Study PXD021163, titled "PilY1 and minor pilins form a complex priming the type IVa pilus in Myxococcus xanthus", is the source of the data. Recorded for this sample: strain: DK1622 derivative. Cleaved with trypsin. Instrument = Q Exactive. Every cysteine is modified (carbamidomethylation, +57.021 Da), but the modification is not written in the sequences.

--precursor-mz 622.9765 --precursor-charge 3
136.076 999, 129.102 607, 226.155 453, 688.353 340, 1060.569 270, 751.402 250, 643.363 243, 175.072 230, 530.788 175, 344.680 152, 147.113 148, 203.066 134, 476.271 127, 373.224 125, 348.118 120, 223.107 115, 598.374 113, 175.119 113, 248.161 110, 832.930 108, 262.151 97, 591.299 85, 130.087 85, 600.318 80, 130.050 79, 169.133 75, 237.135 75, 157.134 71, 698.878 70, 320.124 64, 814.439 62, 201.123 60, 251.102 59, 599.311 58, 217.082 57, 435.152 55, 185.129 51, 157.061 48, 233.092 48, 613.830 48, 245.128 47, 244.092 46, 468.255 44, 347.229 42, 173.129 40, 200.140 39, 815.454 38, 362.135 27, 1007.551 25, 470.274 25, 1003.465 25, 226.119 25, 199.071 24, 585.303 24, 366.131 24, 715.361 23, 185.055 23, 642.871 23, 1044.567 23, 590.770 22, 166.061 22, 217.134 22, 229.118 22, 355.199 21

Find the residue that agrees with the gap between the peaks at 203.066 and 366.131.
Spacing 163.065 -> tyrosine (Y), residue mass 163.063.

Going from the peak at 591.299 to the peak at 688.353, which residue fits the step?
The separation is 97.054, consistent with proline (P) at residue mass 97.053.

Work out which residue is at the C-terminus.
K, that is, lysine.

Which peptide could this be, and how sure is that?
  DSYSEPKPFKPN[Deamidated]EVTK, 99%

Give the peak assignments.
y(1) = 147.11; y(2) = 248.16; y(3) = 347.23; y(4) = 476.27; y(5) = 591.30; y(6) = 688.35; y(6)++ = 344.68; y(9) = 1060.57; y(9)++ = 530.79; y(11)++ = 643.36; y(13)++ = 751.40; y(14)++ = 832.93; b(2) = 203.07; b(3) = 366.13; y(1)-H2O = 129.10; y(1)-NH3 = 130.09; y(12)-H2O++ = 698.88; b(2)-H2O = 185.06; b(3)-H2O = 348.12; b(4)-H2O = 435.15; a(2) = 175.07; internal-VT-CO = 173.13; internal-SE-H2O = 199.07; internal-VT = 201.12; internal-SE = 217.08; internal-PF-CO = 217.13; internal-SY-CO = 223.11; internal-PK = 226.16; internal-EV = 229.12; internal-SY-H2O = 233.09; internal-PF = 245.13; internal-SY = 251.10; internal-EPK = 355.20; internal-KPF = 373.22; internal-PKPF = 470.27; internal-PFKPN[Deamidated] = 585.30; internal-PKPFK = 598.37; Y immonium = 136.08